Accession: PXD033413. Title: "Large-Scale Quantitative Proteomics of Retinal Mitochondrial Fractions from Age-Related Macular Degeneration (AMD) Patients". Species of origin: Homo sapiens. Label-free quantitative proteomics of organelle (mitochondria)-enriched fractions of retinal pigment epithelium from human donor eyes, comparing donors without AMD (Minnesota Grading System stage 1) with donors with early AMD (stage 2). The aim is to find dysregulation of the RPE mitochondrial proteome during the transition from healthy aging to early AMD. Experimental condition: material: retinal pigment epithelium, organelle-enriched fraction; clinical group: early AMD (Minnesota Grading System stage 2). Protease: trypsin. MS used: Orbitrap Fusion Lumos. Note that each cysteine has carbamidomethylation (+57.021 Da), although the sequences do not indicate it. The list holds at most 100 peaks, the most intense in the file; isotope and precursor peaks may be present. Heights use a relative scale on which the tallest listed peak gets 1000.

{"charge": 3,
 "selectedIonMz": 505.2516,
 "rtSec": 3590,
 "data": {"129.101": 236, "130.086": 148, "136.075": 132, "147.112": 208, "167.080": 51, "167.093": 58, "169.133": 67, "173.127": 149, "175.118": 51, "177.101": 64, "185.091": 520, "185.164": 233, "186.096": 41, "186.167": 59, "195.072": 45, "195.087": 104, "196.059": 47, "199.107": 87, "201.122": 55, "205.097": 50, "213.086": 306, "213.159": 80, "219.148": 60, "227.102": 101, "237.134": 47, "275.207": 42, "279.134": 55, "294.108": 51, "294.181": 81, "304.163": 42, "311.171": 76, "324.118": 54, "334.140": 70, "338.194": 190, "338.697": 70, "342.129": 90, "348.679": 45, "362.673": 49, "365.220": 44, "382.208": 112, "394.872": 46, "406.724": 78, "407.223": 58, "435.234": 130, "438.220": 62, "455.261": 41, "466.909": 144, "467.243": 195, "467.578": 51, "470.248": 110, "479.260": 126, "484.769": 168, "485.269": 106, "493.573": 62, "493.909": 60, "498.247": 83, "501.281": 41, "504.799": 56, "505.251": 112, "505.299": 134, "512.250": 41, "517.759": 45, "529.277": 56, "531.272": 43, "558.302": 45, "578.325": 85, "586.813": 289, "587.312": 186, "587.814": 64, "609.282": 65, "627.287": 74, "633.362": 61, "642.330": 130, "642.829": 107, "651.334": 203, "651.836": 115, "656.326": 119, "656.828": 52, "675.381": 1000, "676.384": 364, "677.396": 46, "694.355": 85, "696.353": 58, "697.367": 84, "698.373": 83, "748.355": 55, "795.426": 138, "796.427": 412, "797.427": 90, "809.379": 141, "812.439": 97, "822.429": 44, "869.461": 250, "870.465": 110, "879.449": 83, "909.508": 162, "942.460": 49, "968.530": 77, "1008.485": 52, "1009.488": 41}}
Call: DPEGFVGHPVNAFK 0.99
Elemental formula: C70H100N18O20
Monoisotopic mass: 1512.7361 Da
Precursor mass error: -2.1 ppm
Intensity explained: 63%
Backbone bonds with an ion: 13 of 13
From protein: Prolyl 4-hydroxylase subunit alpha-1 (P4HA1, P13674)
Measured neutral mass: 1512.733 Da
Assignments:
- 147.112: y1+
- 294.181: y2+
- 365.220: y3+
- 479.260: y4+
- 578.325: y5+
- 675.381: y6+
- 338.194: y6++
- 812.439: y7+
- 406.724: y7++
- 869.461: y8+
- 435.234: y8++
- 968.530: y9+
- 484.769: y9++
- 558.302: y10++
- 586.813: y11++
- 651.334: y12++
- 466.909: y13+++
- 213.086: b2+
- 342.129: b3+
- 129.101: y1-H2O+
- 130.086: y1-NH3+
- 642.330: y12-H2O++
- 324.118: b3-H2O+
- 185.091: a2+
- 505.251: p+++
- 167.093: internal GH-CO
- 177.101: internal GF-CO
- 195.087: internal GH
- 199.107: internal PE-CO
- 205.097: internal GF
- 227.102: internal PE
- 304.163: internal GFV
- 311.171: internal PVN
- 334.140: internal EGF
- 382.208: internal PVNA
- 529.277: internal PVNAF
- 186.096: a2+ M+1
- 338.697: y6++ M+1
- 407.223: y7++ M+1
- 467.243: y13+++ M+1
- 467.578: y13+++ M+2
- 485.269: y9++ M+1
- 587.312: y11++ M+1
- 587.814: y11++ M+2
- 642.829: y12-H2O++ M+1
- 651.836: y12++ M+1
- 676.384: y6+ M+1
- 870.465: y8+ M+1